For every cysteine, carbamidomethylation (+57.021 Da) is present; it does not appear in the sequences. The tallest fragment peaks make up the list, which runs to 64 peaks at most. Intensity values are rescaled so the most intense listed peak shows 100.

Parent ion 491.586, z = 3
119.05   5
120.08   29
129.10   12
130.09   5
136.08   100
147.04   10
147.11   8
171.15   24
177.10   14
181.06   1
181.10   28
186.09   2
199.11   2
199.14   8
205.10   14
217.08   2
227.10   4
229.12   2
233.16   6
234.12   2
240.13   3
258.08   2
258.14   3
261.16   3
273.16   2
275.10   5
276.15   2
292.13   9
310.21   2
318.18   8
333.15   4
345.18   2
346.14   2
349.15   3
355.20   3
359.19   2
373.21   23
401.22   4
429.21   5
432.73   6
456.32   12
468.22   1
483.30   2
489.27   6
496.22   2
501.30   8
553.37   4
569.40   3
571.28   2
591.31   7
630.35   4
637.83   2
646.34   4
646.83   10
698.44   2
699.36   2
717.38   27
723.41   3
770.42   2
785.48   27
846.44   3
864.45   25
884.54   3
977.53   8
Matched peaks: 136.08 Y immonium; 120.08 F immonium; 717.38 y6; 864.45 y7; 373.21 y3; 177.10 internal-GF-CO; 205.10 internal-GF; 129.10 y1-H2O; 646.83 y11-NH3 2+; 292.13 b2; 977.53 y8; 318.18 internal-GFL; 147.11 y1; 501.30 y4; 591.31 y10 2+; 432.73 y7 2+; 233.16 internal-FL-CO; 489.27 y8 2+; 275.10 b2-NH3; 130.09 y1-NH3; 630.35 y5; 646.34 y11-H2O 2+; 227.10 internal-PE; 333.15 internal-QGF; 261.16 internal-FL; 355.20 y3-H2O; 349.15 b3; 258.14 y2-H2O; 846.44 y7-H2O; 186.09 internal-QG; 276.15 y2; 483.30 y4-H2O; 359.19 y6 2+; 345.18 internal-SEK; 217.08 internal-SE; 496.22 b4; 199.11 internal-PE-CO; 468.22 a4
Putative peptide: YQGFLFSEKPEK
Conf.: 0.99
Modifications: none
Formula: C70H101N15O20
Calculated monoisotopic mass: 1471.7347 Da
Bond coverage: 10 of 11
Observed mass: 1471.736 Da
Stretches of unproven order: Y1-Q2

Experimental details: In terms of species, the sample is from Homo sapiens. The sample: run type: fraction series; strain: Hep3B; material: cells; health: hepatocellular carcinoma; method: Q Exactive, data-dependent LC-MS/MS; fraction: fraction 8. Spectra were acquired by HCD fragmentation.